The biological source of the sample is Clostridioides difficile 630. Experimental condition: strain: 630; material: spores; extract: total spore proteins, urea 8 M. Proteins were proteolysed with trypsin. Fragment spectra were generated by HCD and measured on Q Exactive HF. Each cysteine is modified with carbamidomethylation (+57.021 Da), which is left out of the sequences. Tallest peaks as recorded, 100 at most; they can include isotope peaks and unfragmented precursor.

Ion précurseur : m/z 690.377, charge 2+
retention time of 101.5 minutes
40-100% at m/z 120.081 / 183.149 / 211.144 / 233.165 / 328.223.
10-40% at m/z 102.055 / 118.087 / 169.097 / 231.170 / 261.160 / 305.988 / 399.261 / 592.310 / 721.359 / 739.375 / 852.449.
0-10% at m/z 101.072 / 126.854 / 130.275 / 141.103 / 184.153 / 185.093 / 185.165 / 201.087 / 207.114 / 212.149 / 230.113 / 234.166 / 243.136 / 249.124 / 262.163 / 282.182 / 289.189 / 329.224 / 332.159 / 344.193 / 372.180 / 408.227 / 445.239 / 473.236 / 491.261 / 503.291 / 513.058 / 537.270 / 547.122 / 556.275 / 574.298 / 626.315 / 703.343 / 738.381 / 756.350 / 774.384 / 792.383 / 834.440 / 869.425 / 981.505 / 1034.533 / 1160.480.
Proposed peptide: FLFTTQ[+0.9840]IEAPLV
Confidence: 98%
Formula: C67H102N12O19
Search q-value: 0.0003
From protein: YmaF family (CD630_36200, Q181M3)
Protein positions: 111-122
Taxon: Clostridioides difficile
Order not fixed by the main ion series: F1-L2, T4-Q6
Assigned peaks: imm(E) at 102.055, y1+ at 118.087, imm(F) at 120.081, int(AP-CO) at 141.103, int(AP) at 169.097, int(PL-CO) at 183.149, int(PL-CO) 13C at 184.153, int(EA) at 201.087, int(PL) at 211.144, int(PL) 13C at 212.149, y2+ at 231.170, a2+ at 233.165, a2+ 13C at 234.166, int(Q[+0.9840]I) at 243.136, int(FT) at 249.124, b2+ at 261.160, b2+ 13C at 262.163, int(APL) at 282.182, y3+ at 328.223, y3+ 13C at 329.224, y4+ at 399.261, b3+ at 408.227, b4-H2O+ at 491.261, b5-H2O+ at 592.310, b6-H2O+ at 721.359, b6+ at 739.375, b7-H2O+ at 834.440, b7+ at 852.449, b8+ at 981.505, b9-H2O+ at 1034.533